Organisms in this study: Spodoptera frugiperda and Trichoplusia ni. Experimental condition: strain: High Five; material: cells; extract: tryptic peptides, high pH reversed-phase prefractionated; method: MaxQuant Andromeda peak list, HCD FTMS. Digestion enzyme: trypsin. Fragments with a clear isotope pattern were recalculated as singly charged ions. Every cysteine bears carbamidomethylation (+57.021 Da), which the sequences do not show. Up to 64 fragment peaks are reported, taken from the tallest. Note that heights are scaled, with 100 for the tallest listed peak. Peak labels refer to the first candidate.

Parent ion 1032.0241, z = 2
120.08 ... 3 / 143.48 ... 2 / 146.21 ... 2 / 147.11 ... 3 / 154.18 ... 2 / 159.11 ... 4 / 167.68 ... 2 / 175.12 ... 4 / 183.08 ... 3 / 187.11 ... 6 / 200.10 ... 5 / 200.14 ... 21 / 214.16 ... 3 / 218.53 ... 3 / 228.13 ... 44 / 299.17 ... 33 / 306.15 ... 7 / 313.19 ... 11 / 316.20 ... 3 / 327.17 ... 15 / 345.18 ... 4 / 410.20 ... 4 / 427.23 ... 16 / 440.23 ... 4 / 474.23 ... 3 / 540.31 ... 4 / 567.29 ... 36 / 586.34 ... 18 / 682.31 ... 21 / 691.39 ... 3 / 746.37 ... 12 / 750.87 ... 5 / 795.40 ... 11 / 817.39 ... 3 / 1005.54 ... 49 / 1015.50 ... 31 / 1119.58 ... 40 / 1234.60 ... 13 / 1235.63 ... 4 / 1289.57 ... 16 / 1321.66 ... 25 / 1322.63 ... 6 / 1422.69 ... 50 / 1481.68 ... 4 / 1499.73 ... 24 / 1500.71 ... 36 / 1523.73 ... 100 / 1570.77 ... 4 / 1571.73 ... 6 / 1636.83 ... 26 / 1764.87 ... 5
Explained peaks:
y1 +R 175.12
y4 +QYT 567.29
y5 +N[+0.9840] 682.31
y6 +L 795.40
y8 +PL 1005.54
y9 +N 1119.58
y10 +D 1234.60
y11 +S 1321.66
y12 +T 1422.69
y13 +T 1523.73
y14 +I 1636.83
y15 +Q 1764.87
b2 +NL 228.13
b3 +A 299.17
b4 +Q 427.23
b5 +I 540.31
b4-NH3 410.20
a2 200.14
internal AQ 200.10
internal LAQ 313.19
Sequence: NLAQITTSDNPLLN[+0.9840]QYTR [almost certain]
Mods: deamidation on N14 | Chemical formula: C88H143N25O32 | Calculated mass: 2062.0331 Da | Error: +0.3 ppm | Cleavages seen: 13 of 17 | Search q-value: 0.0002 | From protein: Kynurenine--oxoglutarate transaminase 3 isoform X1 (LOC113494548, A0A7E5VKD2) | Species: Trichoplusia ni